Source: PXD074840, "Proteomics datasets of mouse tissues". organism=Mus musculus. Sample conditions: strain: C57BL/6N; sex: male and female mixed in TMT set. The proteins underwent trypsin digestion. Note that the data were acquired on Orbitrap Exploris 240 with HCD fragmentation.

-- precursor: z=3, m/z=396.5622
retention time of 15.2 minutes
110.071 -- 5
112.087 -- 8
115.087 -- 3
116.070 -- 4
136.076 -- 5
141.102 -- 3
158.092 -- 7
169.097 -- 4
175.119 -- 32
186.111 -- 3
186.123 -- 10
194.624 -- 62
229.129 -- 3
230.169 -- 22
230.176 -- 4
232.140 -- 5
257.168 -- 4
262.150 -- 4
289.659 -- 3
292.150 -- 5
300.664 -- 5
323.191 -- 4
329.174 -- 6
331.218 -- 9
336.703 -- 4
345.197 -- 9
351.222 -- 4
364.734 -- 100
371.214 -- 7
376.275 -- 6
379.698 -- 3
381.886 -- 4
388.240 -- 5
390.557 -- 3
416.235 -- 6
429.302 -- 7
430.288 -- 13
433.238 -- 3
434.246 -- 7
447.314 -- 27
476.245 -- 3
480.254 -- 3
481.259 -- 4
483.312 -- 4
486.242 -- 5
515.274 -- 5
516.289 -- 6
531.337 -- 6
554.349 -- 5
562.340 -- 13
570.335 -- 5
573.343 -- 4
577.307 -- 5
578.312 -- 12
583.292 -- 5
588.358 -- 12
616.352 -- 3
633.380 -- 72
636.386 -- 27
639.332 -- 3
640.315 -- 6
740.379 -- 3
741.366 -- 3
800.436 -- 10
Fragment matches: {"175.12": "y1 +R", "388.24": "y3 +GR", "194.62": "y3^2", "300.66": "y5^2 +PD", "329.17": "y6^2 +G", "379.70": "y7^2 +T", "331.22": "b1 +[TMT6plex]-T", "430.29": "b2 +V", "531.34": "b3 +T", "588.36": "b4 +G", "800.44": "b6 +PD", "158.09": "y1-NH3", "371.21": "y3-NH3", "186.11": "y3-NH3^2", "486.24": "y4-NH3", "583.29": "y5-NH3", "292.15": "y5-NH3^2", "639.33": "y6-H2O", "640.32": "y6-NH3", "740.38": "y7-H2O", "741.37": "y7-NH3", "390.56": "parent-H2O^3", "112.09": "imm. R-NH3", "230.17": "tag ion"}
Candidates:
  [TMT6plex]-TVTGPDGRR - firm
PTMs: a TMT 6/10/11-plex tag on the N-terminus
Formula: C46[13C]4H87N16[15N]O16
Monoisotopic mass: 1186.6621 Da
Precursor mass error: +2.2 ppm
Backbone bonds with an ion: 6 of 8
Neutral mass: 1186.665 Da